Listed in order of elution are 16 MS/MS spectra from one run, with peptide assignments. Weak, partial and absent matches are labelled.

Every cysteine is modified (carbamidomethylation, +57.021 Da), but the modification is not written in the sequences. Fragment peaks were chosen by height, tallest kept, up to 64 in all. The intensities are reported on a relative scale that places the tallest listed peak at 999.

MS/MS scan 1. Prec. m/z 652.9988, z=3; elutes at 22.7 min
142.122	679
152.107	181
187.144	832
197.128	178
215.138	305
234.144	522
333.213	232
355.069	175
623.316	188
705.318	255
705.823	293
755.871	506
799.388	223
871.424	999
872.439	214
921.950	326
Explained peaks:
- 234.144: y2
- 333.213: y3
- 755.871: y13 2+
- 799.388: y14 2+
- 871.424: y16 2+
- 921.950: y17 2+
- 215.138: b2
- 197.128: b2-H2O
- 187.144: a2
Proposed sequence: LTGSSGQVVRHDEEQVSK selected as M+1
Reliability: 90%
Also possible: none
Calculated mass: 1954.9708 Da
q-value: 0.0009

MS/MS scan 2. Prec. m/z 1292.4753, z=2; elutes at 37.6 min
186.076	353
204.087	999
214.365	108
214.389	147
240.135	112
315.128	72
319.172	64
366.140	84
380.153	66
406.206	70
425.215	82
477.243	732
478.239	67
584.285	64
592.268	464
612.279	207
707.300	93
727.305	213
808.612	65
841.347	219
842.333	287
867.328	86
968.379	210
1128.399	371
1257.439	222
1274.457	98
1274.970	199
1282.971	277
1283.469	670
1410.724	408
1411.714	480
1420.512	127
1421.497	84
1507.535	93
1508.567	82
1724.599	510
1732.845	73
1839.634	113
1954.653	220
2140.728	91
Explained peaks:
- 319.172: y3
- 406.206: y4
- 477.243: y5
- 592.268: y6
- 707.300: y7
- 867.328: y8
- 968.379: y9
- 1128.399: y10
- 1257.439: y11
- 1420.512: y12
- 1507.535: y13
- 1724.599: y15
- 1839.634: y16
- 1954.653: y17
- 2140.728: y18
- 315.128: b3
- 425.215: b4-H2O
- 612.279: b5-NH3
- 727.305: b6-NH3
- 841.347: b7-H2O
- 842.333: b7-NH3
- 1282.971: p-H2O 2+
- 1283.469: p-NH3 2+
Proposed sequence: QGEKWDDGCSYECTCDDASSGR selected as M+1
Reliability: 99%
Also possible: none
Calculated mass: 2581.9380 Da
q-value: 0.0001

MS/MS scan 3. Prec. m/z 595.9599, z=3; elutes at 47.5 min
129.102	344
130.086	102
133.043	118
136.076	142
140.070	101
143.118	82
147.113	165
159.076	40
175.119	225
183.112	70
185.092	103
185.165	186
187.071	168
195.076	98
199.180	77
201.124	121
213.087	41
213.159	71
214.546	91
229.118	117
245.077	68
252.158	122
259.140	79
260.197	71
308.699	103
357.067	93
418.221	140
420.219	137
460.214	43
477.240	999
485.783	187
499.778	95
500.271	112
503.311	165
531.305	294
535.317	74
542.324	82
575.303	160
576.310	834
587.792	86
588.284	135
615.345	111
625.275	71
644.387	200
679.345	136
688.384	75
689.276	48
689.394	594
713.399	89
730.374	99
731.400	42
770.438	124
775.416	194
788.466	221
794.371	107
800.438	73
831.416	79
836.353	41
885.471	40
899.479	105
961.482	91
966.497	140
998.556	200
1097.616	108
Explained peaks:
- 147.113: y1
- 260.197: y2
- 575.303: y5
- 688.384: y6
- 775.416: y7
- 961.482: y9
- 129.102: y1-H2O
- 130.086: y1-NH3
- 136.076: imm Y
- 576.310: y5 isotope
Proposed sequence: EAYTKETGESIEDAIK selected as M+2
Reliability: 90%
Also possible: none
Calculated mass: 1782.8523 Da
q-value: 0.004

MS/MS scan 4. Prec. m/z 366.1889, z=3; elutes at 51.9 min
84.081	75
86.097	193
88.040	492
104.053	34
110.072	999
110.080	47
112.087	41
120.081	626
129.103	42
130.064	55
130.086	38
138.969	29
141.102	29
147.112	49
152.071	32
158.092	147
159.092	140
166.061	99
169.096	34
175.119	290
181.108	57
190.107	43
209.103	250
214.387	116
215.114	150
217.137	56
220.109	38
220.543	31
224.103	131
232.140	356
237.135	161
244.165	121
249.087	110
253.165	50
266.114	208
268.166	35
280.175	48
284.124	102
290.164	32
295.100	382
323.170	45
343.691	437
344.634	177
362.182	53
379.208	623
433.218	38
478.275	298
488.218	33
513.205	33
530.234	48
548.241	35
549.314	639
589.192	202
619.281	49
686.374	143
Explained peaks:
- 175.119: y1
- 232.140: y2
- 379.208: y3
- 190.107: y3 2+
- 478.275: y4
- 549.314: y5
- 686.374: y6
- 343.691: y6 2+
- 548.241: b5
- 619.281: b6
- 433.218: b8 2+
- 158.092: y1-NH3
- 215.114: y2-NH3
- 362.182: y3-NH3
- 530.234: b5-H2O
- 266.114: b5-NH3 2+
- 88.040: a1
- 284.124: a3
- 181.108: internal HA-CO
- 209.103: internal HA
- 237.135: internal VH
- 110.072: imm H
- 112.087: imm R-NH3
- 120.081: imm F
Proposed sequence: DN[-17.0265]VVHAVFGR
Reliability: 70%
Also possible: none

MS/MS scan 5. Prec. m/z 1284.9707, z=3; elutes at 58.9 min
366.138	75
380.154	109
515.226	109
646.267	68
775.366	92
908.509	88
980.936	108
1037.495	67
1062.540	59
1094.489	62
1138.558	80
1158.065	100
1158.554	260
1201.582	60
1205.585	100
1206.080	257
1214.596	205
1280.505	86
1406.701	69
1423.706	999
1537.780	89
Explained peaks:
- 1062.540: y11
- 1423.706: y14
- 515.226: b4
- 646.267: b5
- 1280.505: b10
- 1158.065: b20 2+
- 1214.596: b21 2+
- 1537.780: y29-NH3 2+
- 1205.585: b21-H2O 2+
- 1206.080: b21-NH3 2+
Proposed sequence: TEFHMNQYNDRPGVQAAINKIPYTTGGTNTAEAIK selected as M+2
Reliability: 60%
Also possible: none

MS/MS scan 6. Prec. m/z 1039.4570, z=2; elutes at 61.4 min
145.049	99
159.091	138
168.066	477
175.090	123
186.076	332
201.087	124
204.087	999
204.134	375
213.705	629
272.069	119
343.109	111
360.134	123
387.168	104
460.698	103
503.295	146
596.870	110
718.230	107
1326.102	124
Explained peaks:
- 204.134: y2
- 503.295: y4
- 360.134: b3
- 272.069: b2-NH3
- 343.109: b3-NH3
- 718.230: b6-NH3
- 387.168: internal AEW
- 159.091: imm W
Proposed sequence: QCASQCVQTYM[+15.9949]AEWIGK selected as M+2
Reliability: 60%
Also possible: none

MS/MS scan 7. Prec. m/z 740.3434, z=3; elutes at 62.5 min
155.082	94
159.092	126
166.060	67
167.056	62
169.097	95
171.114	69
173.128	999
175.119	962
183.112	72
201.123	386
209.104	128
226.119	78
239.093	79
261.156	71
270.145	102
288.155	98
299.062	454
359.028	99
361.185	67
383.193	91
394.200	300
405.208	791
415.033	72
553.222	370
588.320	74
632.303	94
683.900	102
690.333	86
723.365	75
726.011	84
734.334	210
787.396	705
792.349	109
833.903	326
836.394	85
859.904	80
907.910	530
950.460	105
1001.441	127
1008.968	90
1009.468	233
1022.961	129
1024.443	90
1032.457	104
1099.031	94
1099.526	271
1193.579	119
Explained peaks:
- 175.119: y1
- 405.208: y3
- 690.333: y6
- 787.396: y7
- 394.200: y7 2+
- 950.460: y8
- 833.903: y14 2+
- 201.123: b2
- 553.222: b5
- 907.910: b16 2+
- 1022.961: b18 2+
- 1001.441: y17-NH3 2+
- 183.112: b2-H2O
- 173.128: a2
- 734.334: p-H2O 3+
- 155.082: internal PG
- 171.114: internal GL
- 383.193: internal PGLD
Proposed sequence: SIQSDRVCGLMYPGLDTER + a sodium ion in place of a proton (+21.982 Da) (site open)
Reliability: 40%
Also possible: none

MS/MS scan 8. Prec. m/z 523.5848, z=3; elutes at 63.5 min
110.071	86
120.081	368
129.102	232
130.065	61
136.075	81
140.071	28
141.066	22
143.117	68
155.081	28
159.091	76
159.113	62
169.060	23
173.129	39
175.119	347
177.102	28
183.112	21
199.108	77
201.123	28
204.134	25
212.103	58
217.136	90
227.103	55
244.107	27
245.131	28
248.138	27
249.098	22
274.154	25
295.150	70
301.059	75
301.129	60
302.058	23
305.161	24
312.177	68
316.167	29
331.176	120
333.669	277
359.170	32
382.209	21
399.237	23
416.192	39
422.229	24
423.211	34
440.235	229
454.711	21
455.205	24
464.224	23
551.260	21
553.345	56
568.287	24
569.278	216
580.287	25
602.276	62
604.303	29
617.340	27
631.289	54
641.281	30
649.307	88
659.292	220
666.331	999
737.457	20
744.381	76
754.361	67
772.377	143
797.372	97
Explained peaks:
- 175.119: y1
- 312.177: y2
- 440.235: y3
- 569.278: y4
- 666.331: y5
- 333.669: y5 2+
- 797.372: y6
- 359.170: b4
- 416.192: b5
- 602.276: b6
- 659.292: b7
- 772.377: b8
- 295.150: y2-NH3
- 422.229: y3-H2O
- 423.211: y3-NH3
- 649.307: y5-NH3
- 641.281: b7-H2O
- 754.361: b8-H2O
- 177.102: a2
- 331.176: a4
- 744.381: a8
- 155.081: internal T[-18.0106]A
- 199.108: internal PE-CO
- 212.103: internal T[-18.0106]AG
- 217.136: internal LM-CO
- 227.103: internal PE
- 244.107: internal GW
- 245.131: internal LM
- 301.129: internal GWG
- 110.071: imm H
- 120.081: imm F
- 159.091: imm W
Proposed sequence: GFT[-18.0106]AGWGLMPEQHR
Reliability: 80%
Also possible: none

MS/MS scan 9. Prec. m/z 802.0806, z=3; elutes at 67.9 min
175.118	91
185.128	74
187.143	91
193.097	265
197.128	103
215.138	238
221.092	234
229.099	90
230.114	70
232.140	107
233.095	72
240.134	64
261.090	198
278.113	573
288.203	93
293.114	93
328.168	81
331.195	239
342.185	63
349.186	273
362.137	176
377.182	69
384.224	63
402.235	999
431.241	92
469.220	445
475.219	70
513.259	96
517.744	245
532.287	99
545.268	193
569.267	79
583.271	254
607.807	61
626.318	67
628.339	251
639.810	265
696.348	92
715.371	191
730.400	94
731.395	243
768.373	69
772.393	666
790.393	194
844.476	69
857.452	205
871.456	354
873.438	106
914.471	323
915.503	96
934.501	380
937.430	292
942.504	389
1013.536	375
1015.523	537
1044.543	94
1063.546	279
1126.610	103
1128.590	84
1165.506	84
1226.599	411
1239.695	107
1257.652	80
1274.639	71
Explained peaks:
- 175.118: y1
- 232.140: y2
- 628.339: y6
- 1239.695: y13
- 790.393: b6
- 937.430: b7
- 469.220: b7 2+
- 517.744: b8 2+
- 1165.506: b9
- 583.271: b9 2+
- 715.371: b5-H2O
- 772.393: b6-H2O
- 873.438: b7-CH4SO
Proposed sequence: HRLYYGM[+15.9949]PMSLAAVGLPGLEGR
Reliability: 40%
Also possible: none

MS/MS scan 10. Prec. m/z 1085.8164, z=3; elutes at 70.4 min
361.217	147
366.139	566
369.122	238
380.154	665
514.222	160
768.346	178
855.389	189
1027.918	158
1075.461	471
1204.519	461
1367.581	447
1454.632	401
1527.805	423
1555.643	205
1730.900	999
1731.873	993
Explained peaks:
- 361.217: y3
- 768.346: y6
- 855.389: y7
- 1075.461: y9
- 1204.519: y10
- 1367.581: y11
- 1454.632: y12
- 1555.643: y13
Proposed sequence: ATSEVNVFCRQMSGMTSYEGYSYEDVSR selected as M+2
Reliability: 80%
Also possible: ATSEVN[+0.9840]VFCRQMSGMTSYEGYSYEDVSR selected as M+1 (10%)
Deamidation and a 13C precursor both add about 1 Da.

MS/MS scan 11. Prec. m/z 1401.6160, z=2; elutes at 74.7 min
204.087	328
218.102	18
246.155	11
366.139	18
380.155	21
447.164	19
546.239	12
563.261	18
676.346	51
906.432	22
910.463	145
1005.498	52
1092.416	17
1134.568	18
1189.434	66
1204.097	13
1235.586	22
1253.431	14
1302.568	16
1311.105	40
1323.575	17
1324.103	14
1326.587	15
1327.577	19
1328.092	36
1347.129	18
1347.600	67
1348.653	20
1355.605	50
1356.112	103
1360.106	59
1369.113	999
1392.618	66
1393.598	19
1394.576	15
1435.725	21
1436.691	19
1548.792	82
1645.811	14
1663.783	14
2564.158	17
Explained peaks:
- 563.261: y4
- 676.346: y5
- 906.432: y7
- 1005.498: y8
- 1134.568: y9
- 1235.586: y10
- 1348.653: y11
- 1435.725: y12
- 1548.792: y13
- 910.463: y15 2+
- 1327.577: y22 2+
- 1253.431: b10
- 447.164: y3-NH3
- 546.239: y4-NH3
- 1645.811: y14-H2O
- 1189.434: b10-CH4SO
- 1369.113: p-CH4SO 2+
- 1392.618: p-NH3 2+
Proposed sequence: M[+15.9949]SCPSCQDRDISITEVTELVCER selected as M+1
Reliability: 98%
Also possible: none
Calculated mass: 2800.2136 Da
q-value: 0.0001

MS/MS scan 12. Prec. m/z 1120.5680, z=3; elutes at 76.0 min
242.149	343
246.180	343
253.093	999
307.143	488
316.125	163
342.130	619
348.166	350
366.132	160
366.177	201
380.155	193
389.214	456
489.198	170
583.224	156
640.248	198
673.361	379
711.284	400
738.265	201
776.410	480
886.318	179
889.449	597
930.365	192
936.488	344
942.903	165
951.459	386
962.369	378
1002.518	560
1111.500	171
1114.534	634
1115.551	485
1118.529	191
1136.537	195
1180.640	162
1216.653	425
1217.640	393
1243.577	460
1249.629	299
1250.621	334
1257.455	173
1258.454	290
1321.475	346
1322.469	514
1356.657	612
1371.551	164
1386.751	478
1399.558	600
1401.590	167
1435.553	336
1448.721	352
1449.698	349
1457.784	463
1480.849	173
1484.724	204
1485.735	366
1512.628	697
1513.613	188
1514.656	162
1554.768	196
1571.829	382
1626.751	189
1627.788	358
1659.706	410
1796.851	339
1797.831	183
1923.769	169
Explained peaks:
- 246.180: y2
- 776.410: y7
- 1180.640: y11
- 1626.751: y15
- 1796.851: y17
- 1136.537: b9
- 1249.629: b10
- 1448.721: b12
- 1118.529: b9-H2O
- 1250.621: b10 isotope
Proposed sequence: FRDSITEWTIQAIGISEDDGPHIAESKDVK selected as M+2
Reliability: 90%
Also possible: none
Calculated mass: 3356.6525 Da
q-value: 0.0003

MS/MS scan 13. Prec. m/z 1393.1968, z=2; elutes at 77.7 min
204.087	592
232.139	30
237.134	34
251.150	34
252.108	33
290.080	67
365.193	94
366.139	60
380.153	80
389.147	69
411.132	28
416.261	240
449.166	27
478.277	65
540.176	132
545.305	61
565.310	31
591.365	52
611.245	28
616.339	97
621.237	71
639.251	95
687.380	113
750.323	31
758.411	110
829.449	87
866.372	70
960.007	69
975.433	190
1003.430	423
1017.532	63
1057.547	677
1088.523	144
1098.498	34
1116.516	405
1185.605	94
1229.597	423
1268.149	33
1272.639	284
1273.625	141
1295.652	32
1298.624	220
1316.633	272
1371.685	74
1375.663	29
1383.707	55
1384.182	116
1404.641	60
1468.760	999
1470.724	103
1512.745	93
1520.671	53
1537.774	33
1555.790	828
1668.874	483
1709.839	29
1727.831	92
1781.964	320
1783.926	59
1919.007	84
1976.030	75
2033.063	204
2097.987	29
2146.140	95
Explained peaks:
- 416.261: y4
- 545.305: y5
- 616.339: y6
- 687.380: y7
- 758.411: y8
- 829.449: y9
- 1003.430: b9
- 1116.516: b10
- 1229.597: b11
- 1316.633: b12
- 1512.745: b14
- 1098.498: b10-H2O
- 1298.624: b12-H2O
- 975.433: a9
- 1088.523: a10
- 389.147: internal CEV
Proposed sequence: AYCEVLGGH[+15.9949]LLSPVSHSMAAAAEGALR selected as M+2
Reliability: 65%
Also possible: none

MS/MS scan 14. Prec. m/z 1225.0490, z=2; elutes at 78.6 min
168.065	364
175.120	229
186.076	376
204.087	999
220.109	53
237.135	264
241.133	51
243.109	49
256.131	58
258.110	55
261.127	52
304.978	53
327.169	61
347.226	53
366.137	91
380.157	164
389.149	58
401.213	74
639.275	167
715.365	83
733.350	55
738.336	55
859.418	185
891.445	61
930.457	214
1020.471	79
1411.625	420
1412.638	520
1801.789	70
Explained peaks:
- 175.120: y1
- 401.213: y3
- 733.350: y6
- 891.445: y8
- 1020.471: y9
- 1411.625: y12
- 1801.789: y15
- 715.365: y6-H2O
- 389.149: internal CVE
- 1412.638: y12 isotope
Proposed sequence: SACVEVENFPYMESAFNAPER selected as M+2
Reliability: 90%
Also possible: none
Calculated mass: 2446.0569 Da
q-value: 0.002

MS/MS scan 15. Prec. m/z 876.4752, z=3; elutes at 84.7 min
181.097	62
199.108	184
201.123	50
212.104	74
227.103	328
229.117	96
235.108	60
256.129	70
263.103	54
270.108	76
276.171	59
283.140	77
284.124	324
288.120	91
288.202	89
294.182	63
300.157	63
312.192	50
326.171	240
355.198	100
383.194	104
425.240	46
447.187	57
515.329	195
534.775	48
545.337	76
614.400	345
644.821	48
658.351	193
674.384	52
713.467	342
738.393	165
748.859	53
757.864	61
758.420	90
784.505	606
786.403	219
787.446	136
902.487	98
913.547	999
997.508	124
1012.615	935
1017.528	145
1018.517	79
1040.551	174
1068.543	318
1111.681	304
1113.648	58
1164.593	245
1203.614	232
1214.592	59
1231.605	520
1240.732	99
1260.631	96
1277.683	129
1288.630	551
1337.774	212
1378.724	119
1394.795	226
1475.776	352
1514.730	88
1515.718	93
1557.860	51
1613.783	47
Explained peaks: -
Proposed sequence: no peptide assigned

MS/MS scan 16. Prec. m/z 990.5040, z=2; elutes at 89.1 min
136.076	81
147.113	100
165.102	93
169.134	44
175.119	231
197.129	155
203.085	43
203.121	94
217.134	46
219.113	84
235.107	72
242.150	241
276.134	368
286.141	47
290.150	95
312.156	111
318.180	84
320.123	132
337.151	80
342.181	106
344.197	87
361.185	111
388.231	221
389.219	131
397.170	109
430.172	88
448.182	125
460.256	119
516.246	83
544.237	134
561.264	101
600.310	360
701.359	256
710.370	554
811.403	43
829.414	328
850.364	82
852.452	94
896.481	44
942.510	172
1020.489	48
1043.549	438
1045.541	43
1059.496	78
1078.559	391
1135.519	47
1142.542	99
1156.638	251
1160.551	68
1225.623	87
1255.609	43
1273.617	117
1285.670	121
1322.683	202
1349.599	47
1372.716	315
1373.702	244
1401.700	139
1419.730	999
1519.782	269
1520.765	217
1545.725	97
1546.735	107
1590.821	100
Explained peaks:
- 175.119: y1
- 388.231: y3
- 600.310: y5
- 701.359: y6
- 829.414: y7
- 1043.549: y9
- 1156.638: y10
- 1285.670: y11
- 1372.716: y12
- 1519.782: y13
- 1590.821: y14
- 242.150: b3
- 389.219: b4
- 460.256: b5
- 811.403: y7-H2O
- 318.180: internal AVF
Proposed sequence: AAVFAFSEITIQTPDNVR selected as M+1
Reliability: 85%
Also possible: none
Calculated mass: 1978.0160 Da

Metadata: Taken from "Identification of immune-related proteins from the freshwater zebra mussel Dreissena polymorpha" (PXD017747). Organism: Dreissena polymorpha. Proteins were digested with trypsin. Acquired on Q Exactive HF.